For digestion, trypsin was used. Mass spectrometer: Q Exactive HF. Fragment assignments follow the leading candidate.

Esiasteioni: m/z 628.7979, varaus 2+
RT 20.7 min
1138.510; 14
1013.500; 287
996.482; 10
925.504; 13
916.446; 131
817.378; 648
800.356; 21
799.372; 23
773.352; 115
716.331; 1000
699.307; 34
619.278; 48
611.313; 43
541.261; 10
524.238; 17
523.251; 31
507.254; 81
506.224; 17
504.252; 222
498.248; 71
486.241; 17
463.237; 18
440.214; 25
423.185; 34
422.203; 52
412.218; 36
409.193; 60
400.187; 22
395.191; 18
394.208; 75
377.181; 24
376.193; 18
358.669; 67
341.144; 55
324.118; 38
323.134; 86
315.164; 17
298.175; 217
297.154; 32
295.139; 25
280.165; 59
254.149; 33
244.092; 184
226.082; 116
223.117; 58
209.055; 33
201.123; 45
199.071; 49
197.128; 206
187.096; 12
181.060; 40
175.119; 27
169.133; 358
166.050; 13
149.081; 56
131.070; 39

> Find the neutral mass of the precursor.
By the relation M = (m/z − 1.00728) × 2, M is 1255.581 Da.

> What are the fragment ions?
  169.133 int. PV-CO
  175.119 y1
  197.128 int. PV
  201.123 int. VT
  226.082 b2-H2O
  244.092 b2
  280.165 int. PVT-H2O
  298.175 int. PVT
  323.134 b3-H2O
  324.118 b3-NH3
  341.144 b3
  358.669 y6++
  376.193 y3
  400.187 y7-H2O++
  409.193 y7++
  412.218 a4
  422.203 b4-H2O
  423.185 b4-NH3
  440.214 b4
  486.241 y4-H2O
  498.248 y9-H2O++
  504.252 y4
  507.254 y9++
  523.251 b5-H2O
  524.238 b5-NH3
  541.261 b5
  619.278 y5
  699.307 y6-NH3
  716.331 y6
  799.372 y7-H2O
  800.356 y7-NH3
  817.378 y7
  916.446 y8
  1013.500 y9

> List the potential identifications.
ENPVTPDQNSR
ID confidence: confident, 99%
Lower-ranked matches: n/a

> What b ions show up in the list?
b2, b3, b4 and b5.